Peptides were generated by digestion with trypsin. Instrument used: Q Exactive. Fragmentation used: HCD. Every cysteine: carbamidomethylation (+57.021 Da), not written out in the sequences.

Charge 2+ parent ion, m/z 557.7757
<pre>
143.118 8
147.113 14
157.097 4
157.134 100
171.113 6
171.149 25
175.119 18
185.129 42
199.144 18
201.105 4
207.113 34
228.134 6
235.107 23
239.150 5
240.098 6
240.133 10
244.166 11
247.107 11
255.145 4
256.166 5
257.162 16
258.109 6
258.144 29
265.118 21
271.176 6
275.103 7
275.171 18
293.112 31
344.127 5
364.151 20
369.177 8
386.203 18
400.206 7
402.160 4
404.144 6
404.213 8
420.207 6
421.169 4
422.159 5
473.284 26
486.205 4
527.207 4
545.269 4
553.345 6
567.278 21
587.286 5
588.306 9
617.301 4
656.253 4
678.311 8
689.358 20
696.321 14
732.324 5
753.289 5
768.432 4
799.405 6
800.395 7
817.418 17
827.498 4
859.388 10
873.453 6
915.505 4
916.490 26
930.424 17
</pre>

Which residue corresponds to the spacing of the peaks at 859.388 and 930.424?
Peak-to-peak difference 71.036; matches alanine (A), residue mass 71.037.

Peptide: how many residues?
Number of residues: 9.

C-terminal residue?
That is lysine (K).

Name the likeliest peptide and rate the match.
1. AIAYEYEQK | confident

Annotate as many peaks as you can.
147.11 (y1), 275.17 (y2), 404.21 (y3), 567.28 (y4), 696.32 (y5), 859.39 (y6), 930.42 (y7), 185.13 (b2), 256.17 (b3), 257.16 (y2-H2O), 258.14 (y2-NH3), 386.20 (y3-H2O), 678.31 (y5-H2O), 157.13 (a2), 364.15 (int AYE), 404.14 (int EYE-H2O), 421.17 (int YEQ), 422.16 (int EYE)

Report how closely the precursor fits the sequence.
The calculated m/z is 557.7744, so the error is +2.3 ppm.

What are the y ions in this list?
y1, y2, y3, y4, y5, y6 and y7.

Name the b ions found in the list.
b2 and b3.

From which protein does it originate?
Annexin (MMYC01_200170, A0A150AS49), residues 387 to 395.